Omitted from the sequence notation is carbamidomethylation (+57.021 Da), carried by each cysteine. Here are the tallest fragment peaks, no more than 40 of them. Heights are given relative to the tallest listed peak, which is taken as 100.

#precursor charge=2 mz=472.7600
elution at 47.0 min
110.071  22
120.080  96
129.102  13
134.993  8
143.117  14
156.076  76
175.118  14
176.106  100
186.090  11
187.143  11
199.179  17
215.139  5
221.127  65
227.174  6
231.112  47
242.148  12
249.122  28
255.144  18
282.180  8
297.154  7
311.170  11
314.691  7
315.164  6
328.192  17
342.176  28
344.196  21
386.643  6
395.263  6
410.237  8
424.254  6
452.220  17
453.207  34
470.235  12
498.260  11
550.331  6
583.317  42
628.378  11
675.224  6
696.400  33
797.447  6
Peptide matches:
* FTLLQSVH - near certain, 99%
Molecular formula: C44H69N11O12 | Calculated mass: 943.5127 Da | Precursor mass error: -7.7 ppm | Backbone bonds with an ion: 7 of 7 | Protein match: Small ribosomal subunit protein uS10m (MRPS10, P82664)
Annotation:
120.080  F immonium
156.076  y1
221.127  a2
231.112  b2-H2O
583.317  y5
453.207  y4-NH3
696.400  y6
249.122  b2
342.176  y3
110.071  H immonium
344.196  b3-H2O
255.144  y2
199.179  internal LL-CO
452.220  y4-H2O
470.235  y4
242.148  internal LQ
187.143  internal TL-CO
297.154  internal QSV-H2O
797.447  y7
315.164  internal QSV
227.174  internal LL
215.139  internal TL

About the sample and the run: The sample was taken from Homo sapiens. Fragmentation used: HCD.